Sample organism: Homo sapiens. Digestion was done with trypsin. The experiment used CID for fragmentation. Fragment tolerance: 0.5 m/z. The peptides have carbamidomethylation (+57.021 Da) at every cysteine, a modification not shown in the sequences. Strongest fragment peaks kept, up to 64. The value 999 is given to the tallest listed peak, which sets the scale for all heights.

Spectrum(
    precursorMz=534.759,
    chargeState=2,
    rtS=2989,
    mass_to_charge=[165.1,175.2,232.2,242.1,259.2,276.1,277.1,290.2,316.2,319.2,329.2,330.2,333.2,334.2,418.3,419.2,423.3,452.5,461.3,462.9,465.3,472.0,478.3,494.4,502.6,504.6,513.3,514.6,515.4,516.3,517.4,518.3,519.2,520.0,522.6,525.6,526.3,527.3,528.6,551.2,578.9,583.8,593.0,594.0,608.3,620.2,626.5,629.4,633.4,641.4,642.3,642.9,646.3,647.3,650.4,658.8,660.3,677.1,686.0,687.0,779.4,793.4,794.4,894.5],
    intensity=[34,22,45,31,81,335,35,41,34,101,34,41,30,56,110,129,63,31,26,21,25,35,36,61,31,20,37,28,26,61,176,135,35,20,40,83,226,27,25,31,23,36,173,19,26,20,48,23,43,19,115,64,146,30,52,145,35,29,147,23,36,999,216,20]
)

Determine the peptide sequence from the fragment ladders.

Precursor: m/z 534.759; charge: 2+; neutral mass: 1067.503 Da.

The y series goes from the C-terminus, and its starting value is water plus a proton (19.018):
y1 175.2: +156.2 = R
y2 290.2: +115.0 = D
y3 419.2: +129.0 = E
y4 518.3: +99.1 = V
y5 646.3: +128.0 = K/Q
y6 793.4: +147.1 = F
Step from the last y ion to MH+: 275.1 = possibly C(+57.02) + D, or F + K/Q, or K/Q + M(+15.99) (order not shown)

b-ion series, N-terminus onward, starting at 1.007 (a proton):
b2 276.1: +275.1 = possibly C(+57.02) + D, or F + K/Q, or K/Q + M(+15.99) (order not shown)
b3 423.3: +147.2 = F
b4 551.2: +127.9 = K/Q
b5 650.4: +99.2 = V
b6 779.4: +129.0 = E
b7 894.5: +115.1 = D
How far from the last b ion to MH+ minus water? 156.0 = R

From these steps alone: (275.1 Da)F(K/Q)VEDR.

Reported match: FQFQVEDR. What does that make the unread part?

275.1: FQ, 275.127 by calculation
Total: 1067.504 Da calculated, 1067.503 Da from the precursor.

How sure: 0.99
Annotated peaks:
175.2  y1
290.2  y2
419.2  y3
518.3  y4
646.3  y5
793.4  y6
461.3  y7²⁺
276.1  b2
423.3  b3
551.2  b4
650.4  b5
779.4  b6
894.5  b7
629.4  y5-NH3
259.2  b2-NH3
525.6  prec-H2O²⁺
519.2  y4 isotope
647.3  y5 isotope
794.4  y6 isotope